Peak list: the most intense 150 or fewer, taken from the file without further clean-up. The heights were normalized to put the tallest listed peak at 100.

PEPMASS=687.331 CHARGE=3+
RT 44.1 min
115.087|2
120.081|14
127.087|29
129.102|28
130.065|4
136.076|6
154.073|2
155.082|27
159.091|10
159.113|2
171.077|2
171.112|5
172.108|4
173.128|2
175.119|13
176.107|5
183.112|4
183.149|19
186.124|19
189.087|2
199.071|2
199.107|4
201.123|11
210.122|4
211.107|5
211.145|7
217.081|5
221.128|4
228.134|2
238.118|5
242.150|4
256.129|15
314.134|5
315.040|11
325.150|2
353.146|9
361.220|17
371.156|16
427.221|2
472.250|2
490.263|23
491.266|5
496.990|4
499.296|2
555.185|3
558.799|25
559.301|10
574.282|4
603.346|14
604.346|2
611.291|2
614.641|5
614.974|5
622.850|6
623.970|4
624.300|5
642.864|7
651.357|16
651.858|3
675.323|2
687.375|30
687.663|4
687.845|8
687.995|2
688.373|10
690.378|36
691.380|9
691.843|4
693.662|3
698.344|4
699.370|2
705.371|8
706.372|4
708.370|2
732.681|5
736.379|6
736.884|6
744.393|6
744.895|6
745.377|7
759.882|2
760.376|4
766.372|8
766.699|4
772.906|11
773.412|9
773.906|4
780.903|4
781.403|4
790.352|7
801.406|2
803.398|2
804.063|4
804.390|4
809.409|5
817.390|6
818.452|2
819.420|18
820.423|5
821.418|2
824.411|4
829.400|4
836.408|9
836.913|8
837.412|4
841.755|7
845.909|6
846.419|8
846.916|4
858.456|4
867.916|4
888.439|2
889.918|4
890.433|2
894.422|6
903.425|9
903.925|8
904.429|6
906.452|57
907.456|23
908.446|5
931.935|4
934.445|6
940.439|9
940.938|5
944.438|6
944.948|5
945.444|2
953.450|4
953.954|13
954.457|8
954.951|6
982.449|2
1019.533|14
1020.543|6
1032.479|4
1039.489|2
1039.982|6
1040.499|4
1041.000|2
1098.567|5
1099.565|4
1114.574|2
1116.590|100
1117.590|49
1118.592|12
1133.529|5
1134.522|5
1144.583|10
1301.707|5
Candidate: [Acetyl]-PTDC[Carbamidomethyl]GWGKPISESLESVR
ID confidence: secure
Elemental formula: C88H138N24O31S
Calculated monoisotopic mass: 2058.9681 Da
Intensity explained: 48%
Bonds covered: 13 of 17
Source protein: Sperm acrosome membrane-associated protein 1 (SPACA1, Q9HBV2)
Observed mass: 2058.971 Da
Order not shown by the fragments: P1-C4, S16-V17
Ions assigned:
159.091: imm(W)
172.108: y3-H2O++
173.128: internal-IS-CO
175.119: y1
183.112: internal-IS-H2O
183.149: internal-PI-CO
186.124: internal-GK
189.087: internal-TD-CO
199.071: internal-TD-H2O
201.123: internal-IS
211.145: internal-PI
217.081: internal-TD
361.220: y3
427.221: internal-PISE
472.250: y4-H2O
490.263: y4
491.266: y4 isotope
555.185: b5-H2O
558.799: y10++
559.301: y10++ isotope
603.346: y5
604.346: y5 isotope
622.850: y11++
651.357: y12++
651.858: y12++ isotope
690.378: y6
691.380: y6 isotope
744.393: y13++
744.895: y13++ isotope
772.906: y14++
773.412: y14++ isotope
801.406: y7-H2O
819.420: y7
820.423: y7 isotope
888.439: y8-H2O
906.452: y8
907.456: y8 isotope
1019.533: y9
1020.543: y9 isotope
1116.590: y10
1117.590: y10 isotope
1118.592: y10 2nd isotope
1301.707: y12

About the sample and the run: The sample was prepared from Homo sapiens. The method of fragmentation was HCD.